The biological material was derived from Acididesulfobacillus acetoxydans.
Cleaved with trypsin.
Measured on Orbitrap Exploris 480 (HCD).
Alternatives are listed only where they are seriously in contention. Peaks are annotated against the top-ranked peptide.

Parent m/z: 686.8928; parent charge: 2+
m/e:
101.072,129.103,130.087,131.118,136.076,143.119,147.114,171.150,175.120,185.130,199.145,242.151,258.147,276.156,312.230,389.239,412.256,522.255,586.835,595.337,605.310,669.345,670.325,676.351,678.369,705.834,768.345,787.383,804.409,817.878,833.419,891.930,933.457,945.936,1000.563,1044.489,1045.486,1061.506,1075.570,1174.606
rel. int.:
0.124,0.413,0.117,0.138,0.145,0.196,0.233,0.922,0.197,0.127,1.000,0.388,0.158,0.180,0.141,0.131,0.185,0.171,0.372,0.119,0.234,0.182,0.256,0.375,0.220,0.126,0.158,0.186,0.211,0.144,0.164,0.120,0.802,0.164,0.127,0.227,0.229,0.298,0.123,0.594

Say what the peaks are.
  147.114 y1 +K
  276.156 y2 +E
  605.310 y5 +ETV
  833.419 y7 +DL
  1075.570 y9 +NK
  185.130 b2 +LA
  412.256 b4 +IN
  129.103 y1-H2O
  130.087 y1-NH3
  258.147 y2-H2O
  678.369 p-NH3²⁺

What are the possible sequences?
1. LAINKDLETVEK: 0.99

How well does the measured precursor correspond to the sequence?
The theoretical value, m/z 686.8877, yields a relative error of +7.4 ppm.

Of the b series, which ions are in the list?
b2 and b4.

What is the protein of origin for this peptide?
Protein-Npi-phosphohistidine-sugar phosphotransferase (DEACI_0752, A0A8S0WEG6), residues 121 to 132.